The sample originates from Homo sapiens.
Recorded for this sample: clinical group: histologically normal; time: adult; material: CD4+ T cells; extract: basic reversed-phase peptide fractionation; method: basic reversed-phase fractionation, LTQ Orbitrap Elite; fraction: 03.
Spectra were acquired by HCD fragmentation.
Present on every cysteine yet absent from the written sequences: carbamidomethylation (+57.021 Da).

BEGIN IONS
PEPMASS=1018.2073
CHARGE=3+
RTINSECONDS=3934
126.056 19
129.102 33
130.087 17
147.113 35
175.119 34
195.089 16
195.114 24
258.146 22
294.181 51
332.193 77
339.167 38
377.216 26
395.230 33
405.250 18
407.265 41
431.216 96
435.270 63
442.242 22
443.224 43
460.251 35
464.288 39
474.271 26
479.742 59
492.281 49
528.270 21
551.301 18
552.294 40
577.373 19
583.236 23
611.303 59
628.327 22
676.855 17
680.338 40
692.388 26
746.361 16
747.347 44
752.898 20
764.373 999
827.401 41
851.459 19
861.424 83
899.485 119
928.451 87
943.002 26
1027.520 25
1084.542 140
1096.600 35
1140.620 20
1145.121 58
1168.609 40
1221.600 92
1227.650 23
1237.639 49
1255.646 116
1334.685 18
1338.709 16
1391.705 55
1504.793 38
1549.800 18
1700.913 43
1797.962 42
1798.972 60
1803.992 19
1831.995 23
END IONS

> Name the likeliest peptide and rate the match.
RFTFPDPPPLSPPVLGLHGVTFGYQGQK
Confidence in the match: very strong, 99%

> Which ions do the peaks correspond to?
ion	m/z
y(1)-H2O	129.10
y(1)-NH3	130.09
y(1)	147.11
int. HG	195.09
int. PP	195.11
y(2)-NH3	258.15
int. PPV	294.18
y(3)	332.19
int. PPLS	395.23
int. PPPL	405.25
int. PPVL	407.27
b(7)++	431.22
y(4)-H2O	442.24
y(4)-NH3	443.22
y(4)	460.25
int. PPVLG	464.29
b(8)++	479.74
int. PPPLS	492.28
b(9)++	528.27
b(4)	552.29
int. PPVLGL	577.37
y(11)++	611.30
b(11)++	628.33
b(12)++	676.86
y(6)	680.34
b(6)-H2O	746.36
b(6)-NH3	747.35
y(14)++	752.90
b(6)	764.37
y(7)	827.40
b(16)-NH3++	851.46
b(7)	861.42
y(17)++	899.49
y(8)	928.45
y(18)++	943.00
y(9)	1027.52
y(10)	1084.54
y(21)++	1096.60
a(10)	1140.62
y(22)++	1145.12
b(10)	1168.61
y(11)	1221.60
a(11)	1227.65
b(11)-H2O	1237.64
b(11)	1255.65
y(12)	1334.69
y(13)	1391.71
y(14)	1504.79
y(16)	1700.91
y(17)	1797.96
y(17) 13C	1798.97
b(17)	1832.00

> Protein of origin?
ATP-binding cassette sub-family F member 1 (ABCF1, Q8NE71), residues 611 to 638.

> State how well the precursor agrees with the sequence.
The calculated m/z comes out at 1018.2063, for an error of +1.0 ppm.

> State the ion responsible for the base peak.
Assignment for m/z 764.373: b(6), i.e. the first 6 residues (RFTFPD), charge 1+.

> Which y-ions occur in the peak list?
y1, y3, y4, y6, y7, y8, y9, y10, y11, y12, y13, y14, y16, y17, y18, y21 and y22.